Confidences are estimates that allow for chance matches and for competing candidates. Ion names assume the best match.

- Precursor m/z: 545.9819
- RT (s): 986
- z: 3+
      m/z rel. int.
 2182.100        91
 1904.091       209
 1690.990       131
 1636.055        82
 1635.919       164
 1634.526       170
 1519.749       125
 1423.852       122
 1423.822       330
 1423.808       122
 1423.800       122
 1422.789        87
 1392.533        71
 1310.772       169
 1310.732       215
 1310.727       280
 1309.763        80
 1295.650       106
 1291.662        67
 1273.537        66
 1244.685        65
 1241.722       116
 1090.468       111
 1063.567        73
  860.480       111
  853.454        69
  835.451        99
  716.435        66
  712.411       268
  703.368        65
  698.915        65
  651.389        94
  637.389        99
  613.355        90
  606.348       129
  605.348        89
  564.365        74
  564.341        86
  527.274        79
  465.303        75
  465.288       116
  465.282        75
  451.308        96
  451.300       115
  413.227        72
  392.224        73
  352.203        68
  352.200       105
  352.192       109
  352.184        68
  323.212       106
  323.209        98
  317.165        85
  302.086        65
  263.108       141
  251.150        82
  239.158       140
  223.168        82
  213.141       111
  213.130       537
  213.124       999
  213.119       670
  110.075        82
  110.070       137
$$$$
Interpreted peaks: immonium H at 110.070; y2 at 213.124; b3 at 352.200; y7^2 at 392.224; b4 at 465.282; b5 at 564.341; b11^2 at 606.348; b6 at 651.389; b13^2 at 712.411; b8-18 at 835.451; b8 at 853.454; b12 at 1310.732; b13 at 1423.822; precursor at 1635.919
Sequence: TLHLVSTTKTEVIPP, 99%
Error: -0.3 ppm
Intensity explained: 32%
Cleavages seen: 8 of 14
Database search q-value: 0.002

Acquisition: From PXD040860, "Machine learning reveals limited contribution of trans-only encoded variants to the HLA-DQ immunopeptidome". The sample comes from Homo sapiens. Sample details: run type: fraction series; strain: IHW09093; material: HLA-homozygous B lymphoblastoid cells; medium: RPMI with 15% fetal bovine serum and sodium pyruvate; extract: HLA-DQ-bound peptides (SPVL3 antibody affinity eluate); fraction: RP-HPLC fraction 22. Which protease was used? None; the peptides were measured undigested. MS/MS acquired on TripleTOF 5600.